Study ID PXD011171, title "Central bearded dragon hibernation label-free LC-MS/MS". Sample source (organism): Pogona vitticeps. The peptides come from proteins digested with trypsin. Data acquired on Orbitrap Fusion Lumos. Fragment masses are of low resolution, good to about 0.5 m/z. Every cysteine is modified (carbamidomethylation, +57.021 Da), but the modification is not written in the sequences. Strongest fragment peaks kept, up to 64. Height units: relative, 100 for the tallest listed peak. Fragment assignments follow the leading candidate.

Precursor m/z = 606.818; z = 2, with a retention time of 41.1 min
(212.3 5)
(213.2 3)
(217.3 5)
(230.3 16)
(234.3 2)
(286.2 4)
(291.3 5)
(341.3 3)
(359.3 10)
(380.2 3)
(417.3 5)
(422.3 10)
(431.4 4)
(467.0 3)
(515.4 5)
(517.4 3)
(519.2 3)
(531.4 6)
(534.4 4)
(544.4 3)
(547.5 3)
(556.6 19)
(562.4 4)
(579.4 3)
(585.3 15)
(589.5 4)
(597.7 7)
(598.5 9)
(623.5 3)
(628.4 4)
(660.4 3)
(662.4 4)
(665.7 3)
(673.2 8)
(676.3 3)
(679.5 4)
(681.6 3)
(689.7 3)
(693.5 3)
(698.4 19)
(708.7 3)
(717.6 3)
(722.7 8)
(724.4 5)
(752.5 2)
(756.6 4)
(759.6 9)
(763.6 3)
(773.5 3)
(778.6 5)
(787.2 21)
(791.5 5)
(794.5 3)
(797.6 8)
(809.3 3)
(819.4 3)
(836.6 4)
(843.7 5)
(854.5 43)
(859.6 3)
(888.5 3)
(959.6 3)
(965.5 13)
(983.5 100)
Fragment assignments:
* 234.3 = y2+ +SK
* 291.3 = y3+ +G
* 422.3 = y4+ +M
* 585.3 = y5+ +Y
* 698.4 = y6+ +L
* 797.6 = y7+ +V
* 854.5 = y8+ +G
* 983.5 = y9+ +E
* 556.6 = y10++ +K
* 230.3 = b2+ +TK
* 359.3 = b3+ +E
* 515.4 = b5+ +GV
* 628.4 = b6+ +L
* 791.5 = b7+ +Y
* 217.3 = y2-NH3+
* 836.6 = y8-H2O+
* 965.5 = y9-H2O+
* 212.3 = b2-H2O+
* 341.3 = b3-H2O+
* 773.5 = b7-H2O+
* 763.6 = a7+
Putative peptide: TKEGVLYMGSK
Confidence in the match: 0.99
Close rivals: none in contention
Formula: C53H89N13O17S; Bond coverage: 9 of 10; From protein: Alpha-synuclein (SNCA, A0A6J0U1H5); Position in protein: 33-43; Protein's organism: Pogona vitticeps; Measured neutral mass: 1211.621 Da; Order not fixed by the main ion series: S10-K11